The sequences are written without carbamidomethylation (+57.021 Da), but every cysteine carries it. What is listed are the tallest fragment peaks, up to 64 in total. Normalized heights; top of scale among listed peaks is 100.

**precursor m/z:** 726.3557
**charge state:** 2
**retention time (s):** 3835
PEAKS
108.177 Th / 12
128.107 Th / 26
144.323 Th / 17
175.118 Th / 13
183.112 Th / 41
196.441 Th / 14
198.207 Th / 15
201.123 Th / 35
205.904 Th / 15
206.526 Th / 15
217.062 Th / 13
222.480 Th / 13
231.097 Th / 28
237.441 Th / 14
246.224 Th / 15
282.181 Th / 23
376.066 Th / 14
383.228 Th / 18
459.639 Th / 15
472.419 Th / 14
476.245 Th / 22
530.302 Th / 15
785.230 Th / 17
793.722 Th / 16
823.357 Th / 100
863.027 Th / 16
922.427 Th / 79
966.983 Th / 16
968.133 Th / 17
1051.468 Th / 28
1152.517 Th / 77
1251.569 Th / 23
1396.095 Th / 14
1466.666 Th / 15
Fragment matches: 175.118 is y1; 183.112 is b2-H2O; 201.123 is b2; 231.097 is internal-TE; 282.181 is b3-H2O; 383.228 is b4-H2O; 476.245 is y4; 823.357 is y7; 922.427 is y8; 1051.468 is y9; 1152.517 is y10
Peptide candidates:
  VTVTEVSEMDSVR (0.99)
Elemental formula: C59H102N16O24S
Monoisotopic mass: 1450.6974 Da
Mass error: -0.4 ppm
Precursor neutral mass: 1450.697 Da
Order not shown by the fragments: V1-T2, S7-M9, D10-V12

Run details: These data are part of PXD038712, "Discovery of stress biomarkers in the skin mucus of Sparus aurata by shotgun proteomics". The origin of the sample is Sparus aurata. Conditions of this sample: material: skin mucus; treatment: hypoxia. The peptides come from proteins digested with trypsin. Acquisition instrument: Q Exactive.